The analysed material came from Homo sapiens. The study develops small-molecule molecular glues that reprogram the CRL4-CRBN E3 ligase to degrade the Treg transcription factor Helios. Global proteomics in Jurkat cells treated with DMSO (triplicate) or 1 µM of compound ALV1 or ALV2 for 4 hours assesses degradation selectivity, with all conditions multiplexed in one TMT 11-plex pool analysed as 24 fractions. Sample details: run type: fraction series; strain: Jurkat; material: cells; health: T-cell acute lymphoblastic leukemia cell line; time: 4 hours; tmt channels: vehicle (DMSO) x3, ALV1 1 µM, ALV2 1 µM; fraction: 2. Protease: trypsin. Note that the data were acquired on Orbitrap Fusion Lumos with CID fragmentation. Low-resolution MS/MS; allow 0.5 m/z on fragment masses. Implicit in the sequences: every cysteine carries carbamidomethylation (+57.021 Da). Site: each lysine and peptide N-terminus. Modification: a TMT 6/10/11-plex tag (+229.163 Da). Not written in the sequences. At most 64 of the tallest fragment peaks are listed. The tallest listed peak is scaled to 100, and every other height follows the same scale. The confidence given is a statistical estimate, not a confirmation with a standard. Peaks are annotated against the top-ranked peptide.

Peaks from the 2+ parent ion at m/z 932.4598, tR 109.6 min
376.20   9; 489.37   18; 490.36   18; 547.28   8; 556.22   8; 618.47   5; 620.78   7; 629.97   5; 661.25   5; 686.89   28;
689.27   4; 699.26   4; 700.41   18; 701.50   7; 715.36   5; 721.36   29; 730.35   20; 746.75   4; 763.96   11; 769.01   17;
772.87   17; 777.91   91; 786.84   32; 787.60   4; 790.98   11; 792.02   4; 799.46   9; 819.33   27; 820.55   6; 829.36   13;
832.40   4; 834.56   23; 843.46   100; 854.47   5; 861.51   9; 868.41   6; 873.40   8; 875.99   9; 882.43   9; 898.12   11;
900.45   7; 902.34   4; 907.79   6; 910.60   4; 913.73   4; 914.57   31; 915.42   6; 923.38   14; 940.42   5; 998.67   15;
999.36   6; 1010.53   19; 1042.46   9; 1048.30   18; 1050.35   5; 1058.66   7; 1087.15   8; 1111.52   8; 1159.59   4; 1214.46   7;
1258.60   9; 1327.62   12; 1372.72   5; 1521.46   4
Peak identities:
854.47 y7+
1048.30 y9+ +GH
715.36 b4+
873.40 b6+ +TG
1010.53 b7+ +H
1111.52 b8+ +T
1258.60 b9+ +F
1372.72 b10+ +N
686.89 b10++
730.35 b11++ +S
786.84 b12++ +L
843.46 b13++ +L
799.46 b5-NH3+
777.91 b12-H2O++
923.38 parent-H2O++
Sequence: IEENTGHTFNSLLC
Match confidence: very strong
PTMs: only the fixed ones
Formula: C77[13C]4H127N20[15N]O27S
Calculated mass: 1862.9036 Da
Bonds covered: 10 of 13
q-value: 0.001
Protein's organism: Homo sapiens
Observed mass: 1862.905 Da